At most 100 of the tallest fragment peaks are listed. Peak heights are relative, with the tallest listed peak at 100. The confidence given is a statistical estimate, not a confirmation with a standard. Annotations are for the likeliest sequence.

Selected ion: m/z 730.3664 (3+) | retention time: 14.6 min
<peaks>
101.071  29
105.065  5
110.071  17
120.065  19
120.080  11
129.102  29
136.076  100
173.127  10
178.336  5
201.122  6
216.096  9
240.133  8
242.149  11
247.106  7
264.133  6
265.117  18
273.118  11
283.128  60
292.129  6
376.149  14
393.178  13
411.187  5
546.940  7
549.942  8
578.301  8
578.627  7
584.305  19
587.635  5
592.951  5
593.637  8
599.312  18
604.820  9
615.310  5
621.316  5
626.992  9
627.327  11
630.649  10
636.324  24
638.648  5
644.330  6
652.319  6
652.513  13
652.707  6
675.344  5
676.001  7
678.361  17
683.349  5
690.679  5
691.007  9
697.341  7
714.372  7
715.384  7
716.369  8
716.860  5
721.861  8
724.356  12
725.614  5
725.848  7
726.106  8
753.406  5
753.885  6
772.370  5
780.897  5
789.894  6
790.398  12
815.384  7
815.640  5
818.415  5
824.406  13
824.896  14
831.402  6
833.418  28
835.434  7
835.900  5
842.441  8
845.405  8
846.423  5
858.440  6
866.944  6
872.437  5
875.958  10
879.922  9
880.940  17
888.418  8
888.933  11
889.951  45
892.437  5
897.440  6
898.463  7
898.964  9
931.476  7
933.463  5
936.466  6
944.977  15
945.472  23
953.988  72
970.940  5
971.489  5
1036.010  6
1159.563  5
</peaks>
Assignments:
| m/z | ion |
|---|---|
| 120.065 | y1 |
| 283.128 | y2 |
| 411.187 | y3 |
| 845.405 | y7 |
| 273.118 | b3 |
| 842.441 | b8 |
| 1159.563 | b11 |
| 644.330 | b12++ |
| 716.369 | b14++ |
| 789.894 | b15++ |
| 833.418 | b16++ |
| 889.951 | b17++ |
| 953.988 | b18++ |
| 265.117 | y2-H2O |
| 393.178 | y3-H2O |
| 780.897 | b15-H2O++ |
| 824.406 | b16-H2O++ |
| 824.896 | b16-NH3++ |
| 880.940 | b17-H2O++ |
| 944.977 | b18-H2O++ |
| 945.472 | b18-NH3++ |
| 724.356 | prec-H2O+++ |
| 173.127 | int. SI-CO |
| 201.122 | int. SI |
| 242.149 | int. IQ |
| 264.133 | int. QY-CO |
| 292.129 | int. QY |
| 101.071 | Q immonium |
| 120.080 | F immonium |
| 136.076 | Y immonium |
| 790.398 | b15++ M+1 |
Putative peptide: SGQKGKQQTESKGSFSIQYT (secure, 99%)
Elemental formula: C93H149N27O34
Explained intensity: 52%
Backbone bonds with an ion: 11 of 19
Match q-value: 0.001
Taxon: Homo sapiens
Order not shown by the fragments: S1-Q3, K4-Q8, T9-S11

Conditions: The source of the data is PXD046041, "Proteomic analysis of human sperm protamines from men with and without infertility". The sample was taken from Homo sapiens. Experimental condition: material: sperm; extract: acid-extracted protamines, gel bands of protamine 1 and 2. Peptides were generated by digestion with chymotrypsin. MS/MS acquired on Orbitrap Fusion Lumos.